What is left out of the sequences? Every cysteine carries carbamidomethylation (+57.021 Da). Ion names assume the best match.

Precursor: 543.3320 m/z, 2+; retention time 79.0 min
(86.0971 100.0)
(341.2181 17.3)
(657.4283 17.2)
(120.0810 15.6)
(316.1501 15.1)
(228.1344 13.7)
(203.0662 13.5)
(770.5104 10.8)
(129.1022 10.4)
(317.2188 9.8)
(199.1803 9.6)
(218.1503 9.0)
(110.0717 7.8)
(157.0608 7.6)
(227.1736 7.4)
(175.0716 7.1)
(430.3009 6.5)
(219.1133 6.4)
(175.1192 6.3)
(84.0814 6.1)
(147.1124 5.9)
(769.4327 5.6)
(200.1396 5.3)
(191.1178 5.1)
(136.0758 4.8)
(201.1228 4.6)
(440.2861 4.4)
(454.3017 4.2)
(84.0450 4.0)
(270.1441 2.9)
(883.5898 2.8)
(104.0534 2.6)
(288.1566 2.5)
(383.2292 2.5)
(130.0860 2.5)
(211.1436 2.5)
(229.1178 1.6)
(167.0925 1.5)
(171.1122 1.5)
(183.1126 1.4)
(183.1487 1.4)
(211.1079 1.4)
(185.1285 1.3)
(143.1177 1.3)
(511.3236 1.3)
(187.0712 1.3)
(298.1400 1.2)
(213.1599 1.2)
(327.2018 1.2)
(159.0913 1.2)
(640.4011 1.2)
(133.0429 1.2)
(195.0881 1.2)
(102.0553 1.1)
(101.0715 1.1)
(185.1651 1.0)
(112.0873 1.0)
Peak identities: 84.0814 (imm(K-NH3)), 86.0971 (imm(L/I)), 129.1022 (y1-H2O), 130.0860 (y1-NH3), 143.1177 (VA-CO internal), 147.1124 (y1), 171.1122 (VA internal), 175.0716 (a2), 185.1651 (LV-CO internal), 199.1803 (LI-CO internal), 200.1396 (y2-H2O), 201.1228 (y2-NH3), 203.0662 (b2), 213.1599 (LV internal), 218.1503 (y2), 227.1736 (LI internal), 228.1344 (IN internal), 229.1178 (DL internal), 288.1566 (a3), 298.1400 (b3-H2O), 316.1501 (b3), 317.2188 (y3), 341.2181 (LIN internal), 430.3009 (y4), 440.2861 (NILV internal), 454.3017 (LINI internal), 640.4011 (y6-NH3), 657.4283 (y6), 770.5104 (y7), 883.5898 (y8)
Call: SDLINILVAK (almost certain)
Modifications: none
Molecular formula: C49H88N12O15
Cleavages seen: 7 of 9
From protein: Integration host factor (BHS09_28230, A0A4Y6DMJ6)
Protein's organism: Myxococcus xanthus
Order taken from the database: S1-D2, N5-I6

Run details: The sample originates from Myxococcus xanthus DK 1622. Sample conditions: strain: DK1622 derivative. The peptides result from digestion with trypsin. Measurements were performed with Q Exactive as the instrument.